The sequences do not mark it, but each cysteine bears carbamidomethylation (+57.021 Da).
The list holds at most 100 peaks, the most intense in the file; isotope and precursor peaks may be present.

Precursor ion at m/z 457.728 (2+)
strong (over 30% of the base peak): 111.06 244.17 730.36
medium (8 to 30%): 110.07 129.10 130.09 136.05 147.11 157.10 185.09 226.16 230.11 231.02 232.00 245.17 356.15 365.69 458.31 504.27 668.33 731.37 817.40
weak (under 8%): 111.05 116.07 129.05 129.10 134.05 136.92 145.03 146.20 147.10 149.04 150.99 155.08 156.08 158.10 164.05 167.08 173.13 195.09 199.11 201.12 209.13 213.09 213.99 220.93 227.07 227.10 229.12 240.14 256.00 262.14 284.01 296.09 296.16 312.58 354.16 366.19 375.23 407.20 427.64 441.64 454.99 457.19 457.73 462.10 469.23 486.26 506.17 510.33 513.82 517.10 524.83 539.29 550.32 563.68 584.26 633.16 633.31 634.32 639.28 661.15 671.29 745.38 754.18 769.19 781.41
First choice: PSPEELDK (confident)
Theoretical neutral mass: 913.4393 Da
Matched intensity: 38%
Backbone bonds with an ion: 7 of 7
Source protein: Ubiquitin-associated domain-containing protein 1 (UBAC1, Q9BSL1)
Location: 331-338
Residues the ladder does not order: none
Peaks accounted for:
129.10 y1-H2O+
130.09 y1-NH3+
147.11 y1+
157.10 a2+
158.10 a2+ isotope
167.08 b2-H2O+
185.09 b2+
262.14 y2+
356.15 internal PEE
365.69 y6++
366.19 y6++ isotope
375.23 y3+
457.73 precursor++
469.23 internal PEEL
486.26 y4-H2O+
504.27 y4+
584.26 internal PEELD
633.31 y5+
730.36 y6+
731.37 y6+ isotope
817.40 y7+

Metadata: Material from Homo sapiens was analysed. Digestion enzyme: trypsin. Fragmentation used: HCD.